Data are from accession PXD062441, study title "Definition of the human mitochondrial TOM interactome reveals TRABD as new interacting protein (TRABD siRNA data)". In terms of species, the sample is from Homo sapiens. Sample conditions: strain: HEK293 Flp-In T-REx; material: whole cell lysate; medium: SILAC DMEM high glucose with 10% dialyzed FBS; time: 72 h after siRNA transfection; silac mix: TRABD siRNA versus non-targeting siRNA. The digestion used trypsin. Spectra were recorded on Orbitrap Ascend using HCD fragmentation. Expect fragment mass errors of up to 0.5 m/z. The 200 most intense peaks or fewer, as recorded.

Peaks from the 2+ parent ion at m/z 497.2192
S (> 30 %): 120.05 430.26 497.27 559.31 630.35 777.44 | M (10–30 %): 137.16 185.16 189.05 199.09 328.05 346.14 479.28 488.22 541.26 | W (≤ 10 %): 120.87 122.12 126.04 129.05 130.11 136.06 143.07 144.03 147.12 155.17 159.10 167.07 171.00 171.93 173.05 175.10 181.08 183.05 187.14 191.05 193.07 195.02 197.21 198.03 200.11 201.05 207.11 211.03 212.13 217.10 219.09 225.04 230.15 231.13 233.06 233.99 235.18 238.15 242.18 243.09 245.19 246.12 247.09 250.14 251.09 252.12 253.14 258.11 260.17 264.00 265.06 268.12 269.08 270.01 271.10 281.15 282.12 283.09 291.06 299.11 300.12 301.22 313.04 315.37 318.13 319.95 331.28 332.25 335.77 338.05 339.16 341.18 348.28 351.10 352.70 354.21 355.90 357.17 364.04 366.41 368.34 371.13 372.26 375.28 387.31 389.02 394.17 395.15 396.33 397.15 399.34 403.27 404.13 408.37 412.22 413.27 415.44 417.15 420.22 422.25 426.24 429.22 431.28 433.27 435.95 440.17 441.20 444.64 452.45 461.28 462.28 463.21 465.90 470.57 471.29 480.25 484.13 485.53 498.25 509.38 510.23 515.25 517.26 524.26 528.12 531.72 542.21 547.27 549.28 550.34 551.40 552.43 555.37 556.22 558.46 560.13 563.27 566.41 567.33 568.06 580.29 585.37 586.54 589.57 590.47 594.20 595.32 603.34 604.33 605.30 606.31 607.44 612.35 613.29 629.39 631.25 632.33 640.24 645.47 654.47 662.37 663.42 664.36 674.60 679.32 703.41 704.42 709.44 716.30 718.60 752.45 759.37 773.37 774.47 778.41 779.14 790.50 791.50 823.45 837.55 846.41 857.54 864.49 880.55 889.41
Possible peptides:
- ESFAEMNR(+10) 0.99
Formula: C34[13C]6H62N8[15N]4O15S
Monoisotopic mass: 992.4261 Da
Error: -2.3 ppm
Share of listed intensity explained: 45%
Backbone bonds with an ion: 6 of 7
Protein match: Cytochrome c oxidase subunit 4 isoform 1, mitochondrial (COX4I1, P13073)
Protein's organism: Homo sapiens
Residues whose order the peaks leave open: E1-S2
Matched peaks:
m/z 120.05: immonium F
m/z 185.16: y1
m/z 189.05: a2
m/z 199.09: b2-H2O
m/z 217.10: b2
m/z 299.11: y2
m/z 346.14: b3-H2O
m/z 417.15: b4-H2O
m/z 430.26: y3
m/z 431.28: y3 iso1
m/z 488.22: p-H2O^2
m/z 541.26: y4-H2O
m/z 559.31: y4
m/z 560.13: y4 iso1
m/z 612.35: y5-H2O
m/z 630.35: y5
m/z 631.25: y5 iso1
m/z 759.37: y6-H2O
m/z 777.44: y6
m/z 778.41: y6 iso1
m/z 846.41: y7-H2O